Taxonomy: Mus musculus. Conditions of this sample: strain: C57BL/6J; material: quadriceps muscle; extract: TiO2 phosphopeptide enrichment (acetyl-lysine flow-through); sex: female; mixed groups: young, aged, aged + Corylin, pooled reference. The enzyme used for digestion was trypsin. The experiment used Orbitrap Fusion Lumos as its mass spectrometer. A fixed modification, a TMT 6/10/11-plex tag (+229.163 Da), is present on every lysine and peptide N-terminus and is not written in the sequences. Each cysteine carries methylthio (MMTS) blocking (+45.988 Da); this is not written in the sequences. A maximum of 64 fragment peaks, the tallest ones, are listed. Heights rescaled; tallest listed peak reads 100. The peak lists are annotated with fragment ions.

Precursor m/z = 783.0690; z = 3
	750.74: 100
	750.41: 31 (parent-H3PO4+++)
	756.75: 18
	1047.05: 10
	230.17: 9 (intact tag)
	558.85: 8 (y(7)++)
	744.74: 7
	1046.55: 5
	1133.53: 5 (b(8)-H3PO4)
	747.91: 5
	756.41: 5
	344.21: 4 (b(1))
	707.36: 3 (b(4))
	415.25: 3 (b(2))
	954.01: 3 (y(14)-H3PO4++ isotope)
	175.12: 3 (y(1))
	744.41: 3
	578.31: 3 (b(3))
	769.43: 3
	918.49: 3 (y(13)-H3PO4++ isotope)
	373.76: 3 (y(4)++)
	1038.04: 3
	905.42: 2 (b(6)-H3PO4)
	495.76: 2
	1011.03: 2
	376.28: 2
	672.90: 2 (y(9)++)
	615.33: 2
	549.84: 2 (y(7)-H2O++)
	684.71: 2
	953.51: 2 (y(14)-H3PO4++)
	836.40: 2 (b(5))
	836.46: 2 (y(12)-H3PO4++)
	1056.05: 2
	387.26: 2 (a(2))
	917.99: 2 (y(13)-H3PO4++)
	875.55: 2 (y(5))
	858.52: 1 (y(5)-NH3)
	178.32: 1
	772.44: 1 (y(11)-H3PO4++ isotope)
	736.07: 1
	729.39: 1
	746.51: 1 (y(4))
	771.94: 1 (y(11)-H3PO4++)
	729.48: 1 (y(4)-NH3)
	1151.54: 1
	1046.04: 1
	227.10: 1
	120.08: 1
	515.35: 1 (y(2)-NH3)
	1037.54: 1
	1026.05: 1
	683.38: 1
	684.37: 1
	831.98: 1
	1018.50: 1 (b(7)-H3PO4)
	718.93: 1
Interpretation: NAYEES(ph)LDQLETLKR
Confidence: 0.99
Modifications: phosphorylation on S6 | Calculated mass: 2346.1874 Da | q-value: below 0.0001 | Observed mass: 2346.185 Da | Order not shown by the fragments: L7-D8, Q9-L10, T12-K14